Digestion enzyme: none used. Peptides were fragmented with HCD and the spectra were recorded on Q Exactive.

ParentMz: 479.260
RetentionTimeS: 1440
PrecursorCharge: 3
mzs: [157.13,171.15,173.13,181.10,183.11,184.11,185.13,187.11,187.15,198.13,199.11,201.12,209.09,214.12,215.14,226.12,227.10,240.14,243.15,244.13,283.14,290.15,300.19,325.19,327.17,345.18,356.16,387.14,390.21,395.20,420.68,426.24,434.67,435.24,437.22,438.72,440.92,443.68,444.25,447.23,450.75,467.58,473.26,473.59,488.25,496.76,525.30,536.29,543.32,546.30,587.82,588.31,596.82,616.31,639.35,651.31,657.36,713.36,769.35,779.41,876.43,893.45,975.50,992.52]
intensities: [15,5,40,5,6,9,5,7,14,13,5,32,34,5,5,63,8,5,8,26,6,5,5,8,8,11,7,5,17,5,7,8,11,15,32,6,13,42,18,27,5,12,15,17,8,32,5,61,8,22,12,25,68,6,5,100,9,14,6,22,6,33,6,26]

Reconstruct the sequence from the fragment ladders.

The precursor has m/z 479.260 and charge 3+, which gives a neutral mass of 1434.758 Da.

The y-ion series, read from the C-terminus, with a start of 19.018 (water plus a proton):
y2 290.15: +271.13 = possibly D + R
y3 437.22: +147.07 = F
y4 536.29: +99.07 = V
y5 651.31: +115.02 = D
y6 779.41: +128.10 = K
y7 893.45: +114.04 = N
y8 992.52: +99.07 = V
Mass difference, last y ion to MH+: 443.25 = an unresolved gap

We read the b series from the N-terminus, starting from a proton (1.007):
b2 244.13: +243.12 = possibly D + K, or R + S
b3 345.18: +101.05 = T
b4 444.25: +99.07 = V
b5 543.32: +99.07 = V
b6 657.36: +114.04 = N

Putting the steps together: [gap 243.12]TVVNKDVF[gap 271.13]. This is not a full sequence.

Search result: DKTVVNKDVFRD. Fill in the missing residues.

243.12: DK, 243.122 by calculation
271.13: RD, 271.128 by calculation
Calculated mass 1434.747 Da; observed 1434.758 Da.

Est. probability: 0.99
Ions assigned: {"173.13": "internal TV-CO", "183.11": "internal TV-H2O", "201.12": "internal TV", "214.12": "internal VN", "226.12": "b2-H2O", "227.10": "b2-NH3", "243.15": "internal NK", "244.13": "b2", "290.15": "y2", "300.19": "internal TVV", "327.17": "b3-H2O", "345.18": "b3", "390.21": "y6^2", "426.24": "b4-H2O", "437.22": "y3", "438.72": "y7-NH3^2", "440.92": "y11^3", "444.25": "b4", "447.23": "y7^2", "450.75": "b8^2", "473.26": "prec-H2O^3", "473.59": "prec-NH3^3", "488.25": "y8-NH3^2", "496.76": "y8^2", "525.30": "b5-H2O", "536.29": "y4", "543.32": "b5", "546.30": "y9^2", "587.82": "y10-H2O^2", "588.31": "y10-NH3^2", "596.82": "y10^2", "639.35": "b6-H2O", "651.31": "y5", "657.36": "b6", "779.41": "y6", "876.43": "y7-NH3", "893.45": "y7", "975.50": "y8-NH3", "992.52": "y8"}